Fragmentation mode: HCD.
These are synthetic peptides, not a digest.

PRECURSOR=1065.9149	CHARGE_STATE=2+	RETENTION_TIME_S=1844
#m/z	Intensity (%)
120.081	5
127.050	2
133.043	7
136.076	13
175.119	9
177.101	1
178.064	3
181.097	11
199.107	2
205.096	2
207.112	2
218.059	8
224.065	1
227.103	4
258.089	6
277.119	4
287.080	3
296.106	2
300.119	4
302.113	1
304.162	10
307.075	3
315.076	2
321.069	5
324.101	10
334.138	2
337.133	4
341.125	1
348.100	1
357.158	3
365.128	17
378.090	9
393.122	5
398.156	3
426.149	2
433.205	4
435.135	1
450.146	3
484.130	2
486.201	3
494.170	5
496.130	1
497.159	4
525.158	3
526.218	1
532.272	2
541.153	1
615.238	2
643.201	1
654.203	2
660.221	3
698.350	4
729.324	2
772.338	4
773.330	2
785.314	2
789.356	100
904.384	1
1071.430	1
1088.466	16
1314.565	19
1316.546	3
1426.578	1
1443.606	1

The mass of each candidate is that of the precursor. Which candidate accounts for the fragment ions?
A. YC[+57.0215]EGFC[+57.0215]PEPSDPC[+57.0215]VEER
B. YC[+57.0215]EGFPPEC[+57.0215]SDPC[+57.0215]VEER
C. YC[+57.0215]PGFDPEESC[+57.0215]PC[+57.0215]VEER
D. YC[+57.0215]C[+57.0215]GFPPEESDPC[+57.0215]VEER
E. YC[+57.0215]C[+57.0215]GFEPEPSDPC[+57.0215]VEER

Which one? E, YC[+57.0215]C[+57.0215]GFEPEPSDPC[+57.0215]VEER.

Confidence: near certain, 99%
Explained peaks:
789.36	y6
1314.57	y11
365.13	internal C[+57.0215]GF
1088.47	y9
136.08	Imm-Y
324.10	b2
304.16	y2
175.12	y1
378.09	internal C[+57.0215]C[+57.0215]G
218.06	internal C[+57.0215]G
133.04	Imm-C(cam)
258.09	internal PC[+57.0215]
321.07	internal C[+57.0215]C[+57.0215]
494.17	internal C[+57.0215]GFE
120.08	Imm-F
300.12	internal PSD
433.21	y3
277.12	internal FE
227.10	internal EP
357.16	internal PC[+57.0215]V
486.20	internal PC[+57.0215]VE
525.16	internal C[+57.0215]C[+57.0215]GF
296.11	a2
205.10	internal GF
334.14	internal GFE
532.27	y4
199.11	internal EP-28
484.13	b3
526.22	internal PEPSD
1443.61	y12
904.38	y7
177.10	internal GF-28
541.15	b4
1426.58	y12-17